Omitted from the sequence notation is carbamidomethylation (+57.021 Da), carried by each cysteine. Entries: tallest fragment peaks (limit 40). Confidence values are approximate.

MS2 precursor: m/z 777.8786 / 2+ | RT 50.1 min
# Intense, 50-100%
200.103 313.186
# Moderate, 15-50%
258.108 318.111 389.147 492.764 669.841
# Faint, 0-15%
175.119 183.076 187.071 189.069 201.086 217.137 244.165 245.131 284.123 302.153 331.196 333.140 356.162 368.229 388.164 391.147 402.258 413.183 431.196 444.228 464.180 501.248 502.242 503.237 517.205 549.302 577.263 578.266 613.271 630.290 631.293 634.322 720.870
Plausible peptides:
- TDAPADAPLDADARR | 90%
Molecular formula: C63H103N21O25; Calculated monoisotopic mass: 1553.7434 Da; Mass error: -0.5 ppm; Backbone bonds with an ion: 5 of 14; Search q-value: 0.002; Precursor neutral mass: 1553.743 Da; Order taken from the database: T1-D2, P4-D6, A7-D12, A13-R14
Identified fragments:
m/z 175.119: y(1)
m/z 402.258: y(3)
m/z 492.764: y(9) 2+
m/z 634.322: y(12) 2+
m/z 669.841: y(13) 2+

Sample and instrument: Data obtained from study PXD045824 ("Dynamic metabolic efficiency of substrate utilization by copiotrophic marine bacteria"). Organisms in this study: Alteromonas macleodii and Ruegeria pomeroyi DSS-3. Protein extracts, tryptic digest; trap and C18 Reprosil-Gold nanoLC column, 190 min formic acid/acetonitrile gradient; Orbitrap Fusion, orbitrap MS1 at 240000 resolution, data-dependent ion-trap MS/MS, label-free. Sample conditions: strain: DSS-3; material: cells; medium: acetate. Peptides were produced with trypsin as the protease. Spectrometer: Orbitrap Fusion.